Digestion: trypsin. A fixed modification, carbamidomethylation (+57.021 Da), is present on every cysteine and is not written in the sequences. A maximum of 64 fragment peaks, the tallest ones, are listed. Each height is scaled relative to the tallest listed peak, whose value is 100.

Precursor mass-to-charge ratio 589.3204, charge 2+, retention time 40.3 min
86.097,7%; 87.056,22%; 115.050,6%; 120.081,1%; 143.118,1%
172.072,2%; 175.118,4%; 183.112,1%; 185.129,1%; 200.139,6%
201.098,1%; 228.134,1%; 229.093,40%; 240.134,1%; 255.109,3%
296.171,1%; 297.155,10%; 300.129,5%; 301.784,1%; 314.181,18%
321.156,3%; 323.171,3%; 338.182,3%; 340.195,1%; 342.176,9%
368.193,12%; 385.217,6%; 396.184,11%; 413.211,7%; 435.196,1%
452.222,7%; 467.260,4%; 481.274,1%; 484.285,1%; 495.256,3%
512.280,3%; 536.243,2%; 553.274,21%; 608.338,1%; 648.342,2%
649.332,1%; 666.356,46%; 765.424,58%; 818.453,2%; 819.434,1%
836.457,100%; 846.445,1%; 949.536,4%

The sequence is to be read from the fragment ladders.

Precursor (2+) at m/z 589.3204: neutral mass 1176.626 Da.

Series: y; read from: C-terminus; start: water plus a proton (19.018):
y1 175.118: +156.100 = R
y2 338.182: +163.064 = Y
y3 452.222: +114.040 = N
y4 553.274: +101.052 = T
y5 666.356: +113.082 = L/I
y6 765.424: +99.068 = V
y7 836.457: +71.033 = A
y8 949.536: +113.079 = L/I
Delta (MH+ - last y): 228.10 = a gap that fits D + L/I, or E + V, or M + P, or N + N (order open)

b-ion series, N-terminus onward, starting at 1.007 (a proton):
b ion 115.050: +114.043 = possibly N, or G + G
b ion 229.093: +114.043 = N
b ion 342.176: +113.083 = L/I
b ion 413.211: +71.035 = A
b ion 512.280: +99.069 = V

Partial sequence: [114.043]NLAVLTNYR. L = Leu or Ile.

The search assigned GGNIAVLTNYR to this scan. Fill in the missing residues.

GG weighs 114.043, for the gap of 114.043.
Calculated mass 1176.625 Da; observed 1176.626 Da.

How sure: secure
Matched peaks: 175.118 = y1; 338.182 = y2; 452.222 = y3; 553.274 = y4; 666.356 = y5; 765.424 = y6; 836.457 = y7; 949.536 = y8; 115.050 = b2; 229.093 = b3; 342.176 = b4; 413.211 = b5; 512.280 = b6; 321.156 = y2-17; 435.196 = y3-17; 536.243 = y4-17; 648.342 = y5-18; 649.332 = y5-17; 818.453 = y7-18; 819.434 = y7-17; 396.184 = b5-17; 495.256 = b6-17; 608.338 = b7-17; 87.056 = a2; 201.098 = a3; 314.181 = a4; 385.217 = a5; 484.285 = a6; 172.072 = internal-GN; 185.129 = internal-IA; 200.139 = internal-NI-28; 228.134 = internal-NI; 86.097 = Imm-L/I